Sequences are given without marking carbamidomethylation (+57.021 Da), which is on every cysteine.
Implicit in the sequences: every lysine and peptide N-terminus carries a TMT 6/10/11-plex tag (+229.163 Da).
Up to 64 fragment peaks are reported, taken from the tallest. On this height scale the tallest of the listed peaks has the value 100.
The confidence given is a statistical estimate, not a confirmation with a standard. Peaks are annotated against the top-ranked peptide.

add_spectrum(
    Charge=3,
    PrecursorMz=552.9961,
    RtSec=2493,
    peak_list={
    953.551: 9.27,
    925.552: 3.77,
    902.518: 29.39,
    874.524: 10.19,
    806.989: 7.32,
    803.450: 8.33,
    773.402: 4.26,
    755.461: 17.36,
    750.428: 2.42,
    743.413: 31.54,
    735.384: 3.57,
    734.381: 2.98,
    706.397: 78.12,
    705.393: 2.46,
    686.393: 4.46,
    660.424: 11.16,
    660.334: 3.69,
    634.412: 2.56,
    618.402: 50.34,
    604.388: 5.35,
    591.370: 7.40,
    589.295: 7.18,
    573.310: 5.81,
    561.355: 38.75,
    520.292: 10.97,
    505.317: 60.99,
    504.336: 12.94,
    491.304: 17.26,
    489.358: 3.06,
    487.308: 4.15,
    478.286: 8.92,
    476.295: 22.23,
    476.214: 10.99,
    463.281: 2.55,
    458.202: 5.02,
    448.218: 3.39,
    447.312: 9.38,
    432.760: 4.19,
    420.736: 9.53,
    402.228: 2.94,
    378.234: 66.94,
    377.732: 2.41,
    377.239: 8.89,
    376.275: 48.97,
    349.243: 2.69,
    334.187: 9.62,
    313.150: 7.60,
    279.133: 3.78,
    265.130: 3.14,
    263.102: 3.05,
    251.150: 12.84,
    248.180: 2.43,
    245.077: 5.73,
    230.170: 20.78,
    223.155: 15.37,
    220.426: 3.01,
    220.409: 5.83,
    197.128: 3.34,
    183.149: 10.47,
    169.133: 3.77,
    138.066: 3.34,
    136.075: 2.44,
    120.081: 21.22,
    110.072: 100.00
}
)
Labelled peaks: y(1) +K (376.28) | y(2) +E (505.32) | y(3) +I (618.40) | y(4) +H (755.46) | y(4)^2 (378.23) | y(6)^2 +PV (476.30) | b(1) +F (377.24) | b(2) +T (478.29) | b(3) +I (591.37) | b(4) +D (706.40) | b(5) +P (803.45) | b(6) +V (902.52) | b(7)^2 +H (520.29) | y(2)-H2O (487.31) | a(1) (349.24) | a(6) (874.52) | internal PV-CO (169.13) | internal PV (197.13) | internal HI-CO (223.16) | internal HI (251.15) | internal PVH (334.19) | imm H (110.07) | imm F (120.08) | intact tag (230.17)
Rank 1: FTIDPVHIEK, 0.99
Mods: only the fixed ones
Chemical formula: C72[13C]8H127N15[15N]2O20
Theoretical neutral mass: 1655.9652 Da
Bonds covered: 9 of 9
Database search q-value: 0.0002
Protein: Carbohydrate kinase family protein (DQK91_09390, A0A6P1ZHZ5)
Species: Oceanidesulfovibrio marinus

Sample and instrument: Material from Oceanidesulfovibrio marinus was analysed. Cells lysed by sonication in 8 M urea; reduced, alkylated, trypsin digested; TMT labelled, pooled; high-pH reverse-phase fractionation; nanoLC-MS/MS on Q Exactive Plus, NSI positive mode, data-dependent acquisition. Sample details: run type: fraction series; strain: CS1; material: cells. The proteins were cleaved with trypsin. Note that the data were acquired on Q Exactive Plus with HCD fragmentation.